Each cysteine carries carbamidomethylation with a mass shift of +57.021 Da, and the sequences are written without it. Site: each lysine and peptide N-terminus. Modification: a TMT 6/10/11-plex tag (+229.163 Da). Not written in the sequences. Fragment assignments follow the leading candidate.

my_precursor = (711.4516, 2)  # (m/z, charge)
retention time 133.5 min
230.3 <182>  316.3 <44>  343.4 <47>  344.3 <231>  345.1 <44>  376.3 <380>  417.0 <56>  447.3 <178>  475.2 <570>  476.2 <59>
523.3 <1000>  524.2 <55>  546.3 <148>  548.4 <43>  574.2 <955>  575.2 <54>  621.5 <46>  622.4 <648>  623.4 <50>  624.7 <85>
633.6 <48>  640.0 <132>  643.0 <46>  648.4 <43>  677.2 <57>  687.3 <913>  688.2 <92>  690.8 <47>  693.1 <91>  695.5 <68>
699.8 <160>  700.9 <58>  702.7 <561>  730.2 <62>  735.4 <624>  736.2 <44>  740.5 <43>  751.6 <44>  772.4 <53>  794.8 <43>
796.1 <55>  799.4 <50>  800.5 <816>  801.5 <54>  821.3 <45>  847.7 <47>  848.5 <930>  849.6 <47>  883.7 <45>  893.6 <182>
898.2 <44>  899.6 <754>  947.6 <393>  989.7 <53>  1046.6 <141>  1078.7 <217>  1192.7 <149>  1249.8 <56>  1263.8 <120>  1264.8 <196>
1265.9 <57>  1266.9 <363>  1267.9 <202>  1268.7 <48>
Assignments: a1 316.3; b1 344.3; y1 376.3; a2 447.3; b2 475.2; b2 isotope 476.2; y2 523.3; y2 isotope 524.2; a3 546.3; b3 574.2; b3 isotope 575.2; y3 622.4; y3 isotope 623.4; b4 687.3; b4 isotope 688.2; p-H2O++ 702.7; y4 735.4; y4 isotope 736.2; b5 800.5; b5 isotope 801.5; y5 848.5; y5 isotope 849.6; b6 899.6; y6 947.6; b7 1046.6; y7 1078.7
Sequence: NMVLLVFK, confident
Calculated monoisotopic mass: 1420.8882 Da
Precursor error: +0.3 ppm
Explained intensity: 76%
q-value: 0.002
From protein: RING-type domain-containing protein (PAPYR_6404, A0ABQ8UFE7)
Location: 627-634
Species: Paratrimastix pyriformis
Cleavage: one end was not made by the enzyme
Residues the ladder does not order: none

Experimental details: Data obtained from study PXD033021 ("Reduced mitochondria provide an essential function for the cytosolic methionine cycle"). Taxonomy: Paratrimastix pyriformis. Recorded for this sample: material: cells; tmt channels: differential centrifugation subcellular fractions (LOPIT). The peptides come from proteins digested with trypsin. Spectra from Orbitrap Fusion, fragmentation method CID. Fragment tolerance: 0.5 m/z.